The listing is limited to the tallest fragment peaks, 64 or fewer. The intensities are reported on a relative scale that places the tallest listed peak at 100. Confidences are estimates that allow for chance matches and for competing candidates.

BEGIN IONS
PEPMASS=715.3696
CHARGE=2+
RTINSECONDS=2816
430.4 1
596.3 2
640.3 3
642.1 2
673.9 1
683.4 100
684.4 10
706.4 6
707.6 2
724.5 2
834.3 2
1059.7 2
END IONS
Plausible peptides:
1) [+229.1629]-AEM[+15.9949]EQPGAPVR: 0.90
Molecular formula: C57[13C]4H101N16[15N]O20S | Mass error: +0.9 ppm | Matched intensity: 3% | Backbone bonds with an ion: 2 of 10 | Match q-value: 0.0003
Peak assignments:
596.3 → y6
430.4 → b2

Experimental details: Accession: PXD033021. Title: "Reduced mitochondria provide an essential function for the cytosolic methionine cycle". The material is from Paratrimastix pyriformis. The sample: material: cells; tmt channels: differential centrifugation subcellular fractions (LOPIT). Digest: trypsin. Tandem mass spectra were obtained on Orbitrap Fusion by means of CID fragmentation. Fragment masses are of low resolution, good to about 0.5 m/z.